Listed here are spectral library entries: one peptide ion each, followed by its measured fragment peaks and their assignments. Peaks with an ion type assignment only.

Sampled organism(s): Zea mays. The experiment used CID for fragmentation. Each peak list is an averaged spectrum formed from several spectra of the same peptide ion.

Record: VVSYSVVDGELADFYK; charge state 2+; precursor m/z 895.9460
199.140 10 b2
268.160 16 b3-H2O
286.171 25 b3
310.170 12 y2
320.118 15 internal SYS-H2O
338.128 17 internal SYS
421.238 16 a4
431.221 25 b4-H2O
449.232 15 b4
457.237 18 y3
518.253 53 b5-H2O
572.263 31 y4
607.336 12 a6
617.320 54 b6-H2O
635.330 49 b6
643.299 33 y5
706.404 6 a7
716.388 16 b7-H2O
734.398 24 b7
756.381 29 y6
787.860 9 y14-H2O++
796.867 19 y14++
849.424 20 b8
885.424 14 y7
886.930 17 prec-H2O++
942.444 64 y8
1057.470 100 y9
1156.537 100 y10
1255.606 30 y11
1342.635 37 y12
1592.732 13 y14
Match probability: 99%

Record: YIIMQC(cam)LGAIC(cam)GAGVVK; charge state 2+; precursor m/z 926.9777
246.176 13 y2
249.155 21 a2
277.149 22 b2
390.234 28 b3
402.263 12 y4
521.274 23 b4
530.320 21 y6
602.808 6 y12++
649.328 35 b5
666.830 11 y13++
690.352 65 y7
780.387 8 y15-NH3++
781.365 11 a6
788.894 17 y15++
789.389 28 y15++ isotope
803.433 43 y8
809.358 40 b6
874.471 21 y9
918.456 7 prec-NH3++
922.439 19 b7
931.493 100 y10
979.457 7 b8
1044.577 38 y11
1045.567 15 y11 isotope
1050.499 17 b9
1163.595 7 b10
1164.583 10 b10 isotope
1204.602 39 y12
1332.667 17 y13
1463.701 12 y14
Match probability: 99%

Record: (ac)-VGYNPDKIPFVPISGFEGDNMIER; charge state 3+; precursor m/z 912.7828
298.171 9 internal PIS
304.155 4 y2
355.191 3 internal PISG
417.241 3 y3
502.258 5 internal PISGF
505.264 2 b9-NH3++
513.775 26 b9++
548.280 3 y4
555.737 4 y9++
578.796 3 b10-NH3++
587.310 71 b10++
627.763 7 y11++
628.331 6 b11-NH3++
631.299 12 internal PISGFE
636.843 83 b11++
662.319 9 y5
685.370 12 b12++
685.870 13 b12++ isotope
688.318 3 b6
723.827 4 y13-H2O++
724.330 5 y13-NH3++
732.832 100 y13++
741.910 14 b13++
777.343 6 y6
782.365 10 y14++
785.424 8 b14++
804.934 4 b15-H2O++
805.432 5 b15-NH3++
813.931 3 b15++
834.366 32 y7
887.472 3 b16++
907.112 4 prec-NH3+++
951.987 4 b17++
963.407 24 y8
1026.549 13 b9
1110.472 11 y9
1167.494 24 y10
1173.614 19 b10
1254.524 22 y11
1272.684 41 b11
1367.610 4 y12
1464.661 17 y13
1482.821 2 b13
Match probability: 90%
Alternatives: VGYNPDK(ac)IPFVPISGFEGDNMIER (prob. 5%)

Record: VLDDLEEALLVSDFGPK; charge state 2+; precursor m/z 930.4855
301.181 9 y3
328.180 13 b3
448.247 16 y4
457.221 17 internal LDDL
473.180 12 internal DDLE
563.273 23 y5
650.304 95 y6
657.335 9 a6
667.320 9 b6-H2O
685.330 39 b6
749.372 100 y7
796.359 9 b7-H2O
814.370 33 b7
862.454 98 y8
867.397 11 b8-H2O
885.407 51 b8
921.463 12 prec-H2O++
975.537 68 y9
998.492 37 b9
1046.576 53 y10
1111.576 15 b10
1175.615 39 y11
1210.642 10 b11
1304.657 34 y12
Match probability: 99%

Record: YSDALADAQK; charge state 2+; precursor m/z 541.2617
223.103 11 a2
251.098 7 b2
257.156 4 y2-H2O
258.139 4 y2-NH3
274.098 6 internal SDA
275.166 5 y2
346.202 15 y3
348.112 12 b3-H2O
366.122 23 b3
386.160 5 internal ADAQ
387.180 6 internal SDAL
409.164 6 a4
437.159 12 b4
444.200 4 y4-NH3
461.227 24 y4
514.255 3 y5-H2O
515.237 5 y5-NH3
522.246 6 a5
532.263 67 y5
550.241 5 b5
645.346 59 y6
699.360 3 y7-NH3
716.382 48 y7
736.309 6 b7
813.398 5 y8-H2O
814.386 6 y8-NH3
831.408 100 y8
900.429 13 y9-H2O
918.440 92 y9
Match probability: 99%